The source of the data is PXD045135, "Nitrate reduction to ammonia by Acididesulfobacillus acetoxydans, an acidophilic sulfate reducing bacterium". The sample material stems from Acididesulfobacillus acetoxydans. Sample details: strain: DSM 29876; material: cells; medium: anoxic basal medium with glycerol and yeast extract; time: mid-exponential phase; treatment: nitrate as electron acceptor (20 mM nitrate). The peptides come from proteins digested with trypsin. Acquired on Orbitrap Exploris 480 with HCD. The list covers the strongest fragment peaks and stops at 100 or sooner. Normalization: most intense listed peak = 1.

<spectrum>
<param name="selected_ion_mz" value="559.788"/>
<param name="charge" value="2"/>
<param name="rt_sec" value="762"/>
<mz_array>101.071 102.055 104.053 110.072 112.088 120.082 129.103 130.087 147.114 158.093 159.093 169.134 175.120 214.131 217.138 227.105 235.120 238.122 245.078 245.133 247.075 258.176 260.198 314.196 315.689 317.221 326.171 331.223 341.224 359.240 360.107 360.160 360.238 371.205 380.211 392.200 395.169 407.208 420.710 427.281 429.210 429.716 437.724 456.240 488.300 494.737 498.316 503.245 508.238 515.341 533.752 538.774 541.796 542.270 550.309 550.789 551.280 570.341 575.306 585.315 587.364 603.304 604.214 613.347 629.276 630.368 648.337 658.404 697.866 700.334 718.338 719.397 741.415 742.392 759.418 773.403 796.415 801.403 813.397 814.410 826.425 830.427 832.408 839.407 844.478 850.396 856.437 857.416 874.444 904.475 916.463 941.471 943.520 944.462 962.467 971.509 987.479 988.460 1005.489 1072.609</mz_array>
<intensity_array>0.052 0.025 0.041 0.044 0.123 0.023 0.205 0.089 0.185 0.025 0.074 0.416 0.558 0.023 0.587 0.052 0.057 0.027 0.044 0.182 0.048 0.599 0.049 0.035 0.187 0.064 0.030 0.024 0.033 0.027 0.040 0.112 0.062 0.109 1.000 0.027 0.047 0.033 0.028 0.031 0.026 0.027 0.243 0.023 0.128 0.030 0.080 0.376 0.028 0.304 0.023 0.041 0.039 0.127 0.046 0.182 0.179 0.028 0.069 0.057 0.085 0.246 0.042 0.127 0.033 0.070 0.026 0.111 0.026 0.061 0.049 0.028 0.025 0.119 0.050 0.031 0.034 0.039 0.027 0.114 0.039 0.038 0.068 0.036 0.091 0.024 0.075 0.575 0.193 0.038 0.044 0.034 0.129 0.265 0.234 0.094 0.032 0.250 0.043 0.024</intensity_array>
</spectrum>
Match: LMDEDALRR (secure)
Elemental formula: C45H79N15O16S
Bonds covered: 7 of 8
Source protein: Bifunctional protein PyrR (pyrR, A0A8S0X6W9)
Precursor neutral mass: 1117.561 Da
Annotation:
immonium E 102.06
immonium M 104.05
immonium R-NH3 112.09
y1-NH3 158.09
y1 175.12
a2 217.14
DE internal 245.08
b2 245.13
MD internal 247.08
y4++ 258.18
y2-NH3 314.20
y5++ 315.69
y2 331.22
DED internal 360.11
b3 360.16
y6-H2O++ 371.21
y6++ 380.21
y3-NH3 427.28
y7-NH3++ 429.21
y7-NH3++ isotope 429.72
y7++ 437.72
y8-NH3++ 494.74
y4-NH3 498.32
y8++ 503.25
y4 515.34
precursor-H2O++ 550.79
precursor-NH3++ 551.28
y5-NH3 613.35
y5 630.37
y6-NH3 742.39
y6 759.42
y7-H2O 856.44
y7-NH3 857.42
y7 874.44
a8 916.46
b8 944.46
y8-H2O 987.48
y8-NH3 988.46
y8 1005.49
Apparently also in the isolation window: GRGGAGFPTGLK, 2+, precursor 559.31. Ions: y1 147.11, b2 214.13, y2 260.20, y3 317.22, b7 603.30, b9 801.40, b11 971.51